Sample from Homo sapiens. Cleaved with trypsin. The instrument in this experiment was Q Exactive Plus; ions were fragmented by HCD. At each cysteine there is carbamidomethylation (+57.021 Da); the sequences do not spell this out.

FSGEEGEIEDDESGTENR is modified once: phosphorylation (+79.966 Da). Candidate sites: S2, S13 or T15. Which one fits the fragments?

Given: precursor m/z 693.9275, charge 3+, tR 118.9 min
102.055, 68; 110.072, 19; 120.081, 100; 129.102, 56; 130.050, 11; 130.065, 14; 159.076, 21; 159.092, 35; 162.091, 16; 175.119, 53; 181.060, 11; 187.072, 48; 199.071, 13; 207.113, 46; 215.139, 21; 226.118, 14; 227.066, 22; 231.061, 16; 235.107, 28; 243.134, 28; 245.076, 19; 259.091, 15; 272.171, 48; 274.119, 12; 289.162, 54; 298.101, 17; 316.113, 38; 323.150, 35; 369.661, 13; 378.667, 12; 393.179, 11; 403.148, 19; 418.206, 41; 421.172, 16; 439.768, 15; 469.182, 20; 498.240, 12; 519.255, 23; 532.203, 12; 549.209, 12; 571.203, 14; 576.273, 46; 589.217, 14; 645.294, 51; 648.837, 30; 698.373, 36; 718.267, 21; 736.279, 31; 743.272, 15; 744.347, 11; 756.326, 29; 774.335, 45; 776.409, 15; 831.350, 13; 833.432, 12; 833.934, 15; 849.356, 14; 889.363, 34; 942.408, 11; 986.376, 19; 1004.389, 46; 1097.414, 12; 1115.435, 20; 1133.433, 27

S13 fits y4 at 519.255 and y5 at 576.273; the alternative, T15, fails to. Compatible with b2 at 235.107, b4 at 421.172 and b7 at 736.279: S13. Not compatible: S2. The modified site is S13, giving FSGEEGEIEDDES(+79.97)GTENR.

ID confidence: 0.99
Fragment annotation:
imm E	102.055
imm F	120.081
internal GT	159.076
y1	175.119
internal GE	187.072
a2	207.113
internal EI-CO	215.139
internal ED-H2O	227.066
internal DD	231.061
b2	235.107
internal EI	243.134
internal ED	245.076
internal EE	259.091
b3-H2O	274.119
y2	289.162
internal GEE-H2O	298.101
internal GEE	316.113
y6-H3PO4(2+)	323.150
a4	393.179
internal SGEE	403.148
y3	418.206
b4	421.172
y4	519.255
b5-H2O	532.203
y5	576.273
y6-H3PO4	645.294
b7-H2O	718.267
b7	736.279
y6	743.272
y7-H3PO4	774.335
b8-H2O	831.350
b8	849.356
y8-H3PO4	889.363
y9-H3PO4	1004.389
y10-H3PO4	1133.433